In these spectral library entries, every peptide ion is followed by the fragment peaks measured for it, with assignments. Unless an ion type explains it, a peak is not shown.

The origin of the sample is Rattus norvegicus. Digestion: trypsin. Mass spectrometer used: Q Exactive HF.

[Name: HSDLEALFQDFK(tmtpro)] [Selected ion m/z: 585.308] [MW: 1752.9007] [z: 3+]
110.071 ... 17 [imm(H)]; 120.081 ... 100 [imm(F)]; 225.098 ... 5 [b2];
244.093 ... 5 [int QD]; 276.134 ... 7 [int FQ]; 305.214 ... 5 [intact tag];
314.171 ... 1 [int LEA]; 322.115 ... 2 [b3-H2O]; 340.125 ... 7 [b3];
391.161 ... 5 [int FQD]; 425.214 ... 3 [a4]; 445.193 ... 1 [int SDLE];
451.320 ... 43 [y1]; 453.209 ... 7 [b4]; 554.256 ... 2 [a5];
564.242 ... 4 [b5-H2O]; 582.252 ... 19 [b5]; 598.388 ... 30 [y2];
625.294 ... 6 [a6]; 635.279 ... 7 [b6-H2O]; 653.289 ... 52 [b6];
695.405 ... 2 [y3-H2O]; 713.416 ... 29 [y3]; 738.378 ... 12 [a7];
748.362 ... 6 [b7-H2O]; 766.373 ... 34 [b7]; 823.464 ... 7 [y4-H2O];
824.447 ... 12 [y4-NH3]; 841.474 ... 7 [y4]; 885.444 ... 2 [a8];
895.430 ... 1 [b8-H2O]; 913.442 ... 5 [b8]; 988.540 ... 2 [y5];
1156.526 ... 2 [b10]
$$$$
Estimated probability: 0.99

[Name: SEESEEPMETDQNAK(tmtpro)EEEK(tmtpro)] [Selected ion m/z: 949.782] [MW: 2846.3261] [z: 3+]
189.087 ... 51 [a2]; 199.071 ... 28 [b2-H2O]; 201.105 ... 15 [int PM-CO];
217.082 ... 100 [b2]; 229.100 ... 13 [int PM]; 241.082 ... 18 [int EE-H2O];
259.092 ... 25 [int EE]; 305.214 ... 14 [intact tag]; 328.114 ... 47 [b3-H2O];
346.124 ... 65 [b3]; 358.143 ... 22 [int EPM]; 415.146 ... 26 [b4-H2O];
433.156 ... 16 [b4]; 451.319 ... 32 [y1]; 459.190 ... 8 [int PMET];
475.167 ... 10 [int EESE]; 544.188 ... 28 [b5-H2O]; 562.198 ... 14 [b5];
574.217 ... 16 [int PMETD]; 580.362 ... 27 [y2]; 673.231 ... 13 [b6-H2O];
691.240 ... 10 [b6]; 709.404 ... 28 [y3]; 820.437 ... 10 [y4-H2O];
838.447 ... 44 [y4]; 1270.750 ... 56 [y5]; 1341.786 ... 55 [y6];
1455.829 ... 57 [y7]; 1566.863 ... 27 [y8-NH3]; 1583.886 ... 70 [y8];
1698.914 ... 53 [y9]; 1781.946 ... 13 [y10-H2O]; 1799.961 ... 97 [y10];
1910.989 ... 27 [y11-H2O]; 1929.004 ... 64 [y11]; 2139.080 ... 68 [y13-H2O];
2268.127 ... 33 [y14-H2O]
$$$$
Estimated probability: 0.99

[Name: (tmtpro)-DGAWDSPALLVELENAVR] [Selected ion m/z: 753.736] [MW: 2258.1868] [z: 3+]
141.102 ... 12 [int PA-CO]; 159.092 ... 21 [imm(W)]; 169.097 ... 24 [int PA];
175.119 ... 19 [y1]; 185.092 ... 3 [int SP]; 185.165 ... 4 [int LV-CO];
199.180 ... 3 [int LL-CO]; 201.123 ... 3 [int VE-CO]; 213.160 ... 3 [int LV];
227.175 ... 3 [int LL]; 229.118 ... 3 [int VE]; 256.129 ... 9 [int SPA];
274.187 ... 6 [y2]; 282.181 ... 13 [int PAL]; 302.113 ... 6 [int WD];
305.214 ... 3 [intact tag]; 345.224 ... 4 [y3]; 371.156 ... 3 [int DSPA];
395.265 ... 3 [int PALL]; 420.241 ... 7 [b1]; 442.241 ... 3 [y4-NH3];
459.267 ... 18 [y4]; 477.262 ... 6 [b2]; 520.305 ... 5 [a3];
548.300 ... 48 [b3]; 588.310 ... 21 [y5]; 701.394 ... 41 [y6];
734.379 ... 34 [b4]; 812.426 ... 8 [y7-H2O]; 813.411 ... 3 [y7-NH3];
830.436 ... 80 [y7]; 849.406 ... 61 [b5]; 908.443 ... 7 [a6];
912.479 ... 4 [y8-NH3]; 918.427 ... 65 [b6-H2O]; 929.505 ... 100 [y8];
936.438 ... 89 [b6]; 1015.480 ... 16 [b7-H2O]; 1033.491 ... 9 [b7];
1042.589 ... 61 [y9]; 1076.533 ... 5 [a8]; 1086.518 ... 11 [b8-H2O];
1104.528 ... 72 [b8]; 1155.673 ... 24 [y10]; 1217.612 ... 21 [b9];
1226.711 ... 14 [y11]; 1323.764 ... 17 [y12]; 1330.697 ... 6 [b10];
1411.760 ... 4 [b11-H2O]
$$$$
Estimated probability: 0.99